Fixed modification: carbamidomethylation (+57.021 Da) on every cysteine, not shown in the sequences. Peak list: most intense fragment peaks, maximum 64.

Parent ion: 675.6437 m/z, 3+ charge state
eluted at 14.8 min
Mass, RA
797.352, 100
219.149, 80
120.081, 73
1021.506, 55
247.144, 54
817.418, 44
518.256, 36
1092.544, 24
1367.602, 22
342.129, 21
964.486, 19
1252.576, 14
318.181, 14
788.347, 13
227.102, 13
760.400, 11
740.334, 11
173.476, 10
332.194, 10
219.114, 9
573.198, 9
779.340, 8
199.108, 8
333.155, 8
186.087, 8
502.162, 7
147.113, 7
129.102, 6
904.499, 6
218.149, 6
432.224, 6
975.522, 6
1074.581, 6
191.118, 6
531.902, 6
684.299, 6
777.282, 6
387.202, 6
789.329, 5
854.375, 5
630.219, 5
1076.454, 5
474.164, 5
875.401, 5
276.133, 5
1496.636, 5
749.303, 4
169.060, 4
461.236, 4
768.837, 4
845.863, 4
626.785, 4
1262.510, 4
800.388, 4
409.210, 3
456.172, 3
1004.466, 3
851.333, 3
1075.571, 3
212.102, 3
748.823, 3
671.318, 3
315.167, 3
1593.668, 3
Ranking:
* VFANPEDCAGFGK[+114.0429]GENAK, probability 99%
Modifications: a diglycine remnant of ubiquitin on K13
Elemental formula: C86H129N25O30S
Calculated mass: 2023.9058 Da
Matched intensity: 87%
Cleavages seen: 16 of 17
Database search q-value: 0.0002
Protein: Microsomal glutathione S-transferase 1 (Mgst1, Q91VS7)
Organism: Mus musculus
Observed mass: 2023.909 Da
Stretches of unproven order: V1-F2
Peak assignments: 147.113 -> y1+ | 218.149 -> y2+ | 332.194 -> y3+ | 461.236 -> y4+ | 518.256 -> y5+ | 760.400 -> y6+ | 817.418 -> y7+ | 409.210 -> y7++ | 964.486 -> y8+ | 1021.506 -> y9+ | 1092.544 -> y10+ | 1252.576 -> y11+ | 626.785 -> y11++ | 1367.602 -> y12+ | 684.299 -> y12++ | 1496.636 -> y13+ | 748.823 -> y13++ | 797.352 -> y14++ | 854.375 -> y15++ | 247.144 -> b2+ | 318.181 -> b3+ | 432.224 -> b4+ | 129.102 -> y1-H2O+ | 315.167 -> y3-NH3+ | 800.388 -> y7-NH3+ | 1004.466 -> y9-NH3+ | 788.347 -> y14-H2O++ | 845.863 -> y15-NH3++ | 219.149 -> a2+ | 186.087 -> internal AN | 191.118 -> internal FA-CO | 199.108 -> internal PE-CO | 212.102 -> internal NP | 219.114 -> internal FA | 227.102 -> internal PE | 276.133 -> internal AGF | 333.155 -> internal FAN | 342.129 -> internal PED | 456.172 -> internal NPED | 502.162 -> internal PEDC | 573.198 -> internal PEDCA | 630.219 -> internal PEDCAG | 120.081 -> immonium F

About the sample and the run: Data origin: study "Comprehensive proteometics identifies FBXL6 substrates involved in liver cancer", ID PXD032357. Source species: Mus musculus. Experimental condition: material: liver tissue; health: hepatocellular carcinoma. The protease used was trypsin. The instrument in this experiment was Orbitrap Fusion; ions were fragmented by HCD.